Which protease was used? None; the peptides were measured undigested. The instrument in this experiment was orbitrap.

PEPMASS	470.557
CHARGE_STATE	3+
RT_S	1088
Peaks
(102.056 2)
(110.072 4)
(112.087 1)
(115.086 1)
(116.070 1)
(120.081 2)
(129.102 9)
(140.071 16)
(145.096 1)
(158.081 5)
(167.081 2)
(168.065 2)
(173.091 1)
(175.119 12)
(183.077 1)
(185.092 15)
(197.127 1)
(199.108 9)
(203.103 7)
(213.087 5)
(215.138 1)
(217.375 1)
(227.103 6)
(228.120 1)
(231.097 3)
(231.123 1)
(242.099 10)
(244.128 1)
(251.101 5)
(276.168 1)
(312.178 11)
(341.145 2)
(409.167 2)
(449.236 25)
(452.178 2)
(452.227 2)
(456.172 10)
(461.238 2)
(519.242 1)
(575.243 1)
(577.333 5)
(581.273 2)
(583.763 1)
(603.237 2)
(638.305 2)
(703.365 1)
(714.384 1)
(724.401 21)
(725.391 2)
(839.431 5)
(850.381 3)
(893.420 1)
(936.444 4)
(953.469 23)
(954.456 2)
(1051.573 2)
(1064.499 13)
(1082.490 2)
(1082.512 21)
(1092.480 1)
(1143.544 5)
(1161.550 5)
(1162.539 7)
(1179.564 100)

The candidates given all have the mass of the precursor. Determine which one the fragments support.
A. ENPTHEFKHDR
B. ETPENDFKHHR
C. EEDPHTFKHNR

Best fit: B
Matched b and y ions stand at 2 for A, 10 for B and 1 for C.

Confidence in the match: firm, 99%
Matched peaks: {"y9+": 1179.564, "y3+": 449.236, "y7+": 953.469, "y8+": 1082.512, "y5+": 724.401, "y8-H2O+": 1064.499, "y1+": 175.119, "y2+": 312.178, "int. PEND": 456.172, "int. TP": 199.108, "a2+": 203.103, "y9-NH3+": 1162.539, "int. PE": 227.103, "b2-H2O+": 213.087, "y9-H2O+": 1161.550, "y6+": 839.431, "y4+": 577.333, "y7-NH3+": 936.444, "imm(H)": 110.072, "b2+": 231.097, "a1+": 102.056, "int. PEN": 341.145, "imm(F)": 120.081, "int. PENDF": 603.237, "int. FK": 276.168, "imm(R-NH3)": 112.087}